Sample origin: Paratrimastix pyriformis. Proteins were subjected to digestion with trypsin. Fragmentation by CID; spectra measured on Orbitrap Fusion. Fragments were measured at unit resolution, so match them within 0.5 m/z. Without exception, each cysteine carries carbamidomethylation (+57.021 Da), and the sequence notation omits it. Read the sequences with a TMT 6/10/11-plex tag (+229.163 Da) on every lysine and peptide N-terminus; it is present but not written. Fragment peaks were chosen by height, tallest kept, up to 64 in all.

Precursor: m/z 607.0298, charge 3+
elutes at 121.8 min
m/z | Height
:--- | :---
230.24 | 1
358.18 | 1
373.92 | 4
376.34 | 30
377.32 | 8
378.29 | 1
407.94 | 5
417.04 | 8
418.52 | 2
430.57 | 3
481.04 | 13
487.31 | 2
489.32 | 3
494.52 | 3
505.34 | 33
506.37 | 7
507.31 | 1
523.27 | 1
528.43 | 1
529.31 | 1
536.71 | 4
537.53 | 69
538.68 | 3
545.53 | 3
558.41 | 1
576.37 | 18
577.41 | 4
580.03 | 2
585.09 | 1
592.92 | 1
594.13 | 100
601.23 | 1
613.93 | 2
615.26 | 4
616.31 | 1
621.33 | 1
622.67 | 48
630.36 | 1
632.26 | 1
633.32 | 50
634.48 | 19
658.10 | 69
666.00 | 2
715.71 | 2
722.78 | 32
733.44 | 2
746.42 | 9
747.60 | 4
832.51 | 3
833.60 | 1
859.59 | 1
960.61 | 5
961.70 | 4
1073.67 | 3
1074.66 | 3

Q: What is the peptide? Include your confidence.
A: FPASTVQILGAEK - firm

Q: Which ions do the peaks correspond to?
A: y(5)^2+ (373.92), y(1) (376.34), b(6)-H2O^2+ (407.94), b(6)^2+ (417.04), y(6)^2+ (430.57), b(7)^2+ (481.04), y(7)^2+ (494.52), y(2) (505.34), y(2) 13C (506.37), b(8)^2+ (537.53), b(3) (545.53), y(3) (576.37), y(3) 13C (577.41), b(9)^2+ (594.13), b(10)^2+ (622.67), y(4) (633.32), y(4) 13C (634.48), b(11)^2+ (658.10), b(12)^2+ (722.78), y(5) (746.42), y(5) 13C (747.60), b(6) (832.51), b(6) 13C (833.60), y(6) (859.59), b(7) (960.61), b(7) 13C (961.70), b(8) (1073.67)

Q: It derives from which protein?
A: Nucleolar protein 56 (PAPYR_10545, A0ABQ8UBD6), residues 1136 to 1148.

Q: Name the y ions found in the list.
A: y1, y2, y3, y4, y5, y6 and y7.